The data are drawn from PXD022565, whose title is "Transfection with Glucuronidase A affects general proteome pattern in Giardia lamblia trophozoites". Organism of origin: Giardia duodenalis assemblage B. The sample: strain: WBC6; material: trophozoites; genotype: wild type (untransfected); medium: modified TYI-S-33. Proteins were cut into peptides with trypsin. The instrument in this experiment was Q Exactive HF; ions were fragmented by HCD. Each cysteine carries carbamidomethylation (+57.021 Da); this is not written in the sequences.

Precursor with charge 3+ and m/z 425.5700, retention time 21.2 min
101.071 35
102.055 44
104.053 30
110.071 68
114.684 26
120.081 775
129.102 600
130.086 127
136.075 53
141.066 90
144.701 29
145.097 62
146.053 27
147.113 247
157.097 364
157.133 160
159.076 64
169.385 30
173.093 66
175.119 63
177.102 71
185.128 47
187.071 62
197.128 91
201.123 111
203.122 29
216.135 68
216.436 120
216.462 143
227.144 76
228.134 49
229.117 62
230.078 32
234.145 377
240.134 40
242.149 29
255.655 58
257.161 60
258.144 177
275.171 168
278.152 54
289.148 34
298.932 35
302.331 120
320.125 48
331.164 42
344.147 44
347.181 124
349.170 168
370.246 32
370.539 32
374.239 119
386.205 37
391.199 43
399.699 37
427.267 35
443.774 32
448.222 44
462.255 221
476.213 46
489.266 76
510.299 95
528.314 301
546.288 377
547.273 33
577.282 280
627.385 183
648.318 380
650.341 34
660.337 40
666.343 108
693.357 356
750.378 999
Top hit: KLQTGVADLDSK (almost certain, 98%)
Modified residues: none
Elemental formula: C54H95N15O20
Monoisotopic mass: 1273.6878 Da
Mass error: +0.3 ppm
Matched intensity: 39%
Backbone bonds with an ion: 8 of 11
Order not shown by the fragments: K1-Q3, T4-G5
Fragment annotation: 129.102 is y1-H2O; 648.318 is y6; 234.145 is y2; 528.314 is b5; 577.282 is y5; 147.113 is y1; 462.255 is y4; 627.385 is b6; 258.144 is int TGV; 349.170 is y3; 130.086 is y1-NH3; 510.299 is b5-H2O; 227.144 is b4-H2O++; 216.135 is y2-H2O; 255.655 is b5-H2O++; 228.134 is int GVA; 344.147 is int DLD; 331.164 is y3-H2O; 240.134 is int TGV-H2O; 386.205 is int QTGV; 101.071 is immonium Q; 289.148 is y5++; 370.246 is b3
Looks chimeric with: VGFGDVQK/2 at m/z 425.23, with 157.097 is b2; 275.171 is y2; 374.239 is y3; 476.213 is b5; 489.266 is y4; 546.288 is y5; 693.357 is y6; 750.378 is y7